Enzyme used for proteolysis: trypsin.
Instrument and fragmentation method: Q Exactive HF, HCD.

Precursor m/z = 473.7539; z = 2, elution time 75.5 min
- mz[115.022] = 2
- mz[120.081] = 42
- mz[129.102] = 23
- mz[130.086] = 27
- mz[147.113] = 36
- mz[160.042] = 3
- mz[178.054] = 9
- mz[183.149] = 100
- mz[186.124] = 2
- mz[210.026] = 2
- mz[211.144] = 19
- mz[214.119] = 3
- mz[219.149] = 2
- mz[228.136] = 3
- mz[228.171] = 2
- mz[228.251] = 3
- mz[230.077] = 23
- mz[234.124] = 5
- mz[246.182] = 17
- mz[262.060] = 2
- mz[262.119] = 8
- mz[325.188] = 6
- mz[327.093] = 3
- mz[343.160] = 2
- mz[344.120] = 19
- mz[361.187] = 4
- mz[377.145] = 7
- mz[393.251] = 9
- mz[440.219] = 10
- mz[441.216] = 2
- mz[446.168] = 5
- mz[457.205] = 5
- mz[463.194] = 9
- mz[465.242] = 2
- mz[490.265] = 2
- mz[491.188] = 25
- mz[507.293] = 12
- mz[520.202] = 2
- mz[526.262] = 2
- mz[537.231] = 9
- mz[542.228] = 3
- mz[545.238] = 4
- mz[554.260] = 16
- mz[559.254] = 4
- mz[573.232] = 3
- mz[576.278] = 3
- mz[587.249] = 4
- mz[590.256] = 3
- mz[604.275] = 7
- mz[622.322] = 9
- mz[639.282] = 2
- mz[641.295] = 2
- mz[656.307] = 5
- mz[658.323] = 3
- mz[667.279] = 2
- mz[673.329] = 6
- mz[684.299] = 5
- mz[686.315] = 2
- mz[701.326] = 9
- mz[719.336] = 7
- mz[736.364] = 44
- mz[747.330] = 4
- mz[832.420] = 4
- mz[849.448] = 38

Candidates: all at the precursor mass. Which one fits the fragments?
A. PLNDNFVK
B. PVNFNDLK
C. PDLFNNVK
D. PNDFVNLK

A, sequence PLNDNFVK.

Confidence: 99%
What each peak is: {"120.081": "imm(F)", "129.102": "y_1-H2O", "130.086": "y_1-NH3", "147.113": "y_1", "183.149": "a_2", "211.144": "b_2", "228.136": "internal LN", "228.171": "y_2-H2O", "230.077": "internal ND", "234.124": "internal NF-CO", "246.182": "y_2", "262.119": "internal NF", "325.188": "b_3", "343.160": "internal LND", "344.120": "internal NDN", "361.187": "internal NFV", "377.145": "internal DNF", "393.251": "y_3", "440.219": "b_4", "457.205": "internal LNDN", "465.242": "p-NH3++", "490.265": "y_4-NH3", "491.188": "internal NDNF", "507.293": "y_4", "526.262": "a_5", "537.231": "b_5-NH3", "554.260": "b_5", "622.322": "y_5", "673.329": "a_6", "684.299": "b_6-NH3", "701.326": "b_6", "719.336": "y_6-NH3", "736.364": "y_6", "832.420": "y_7-NH3", "849.448": "y_7"}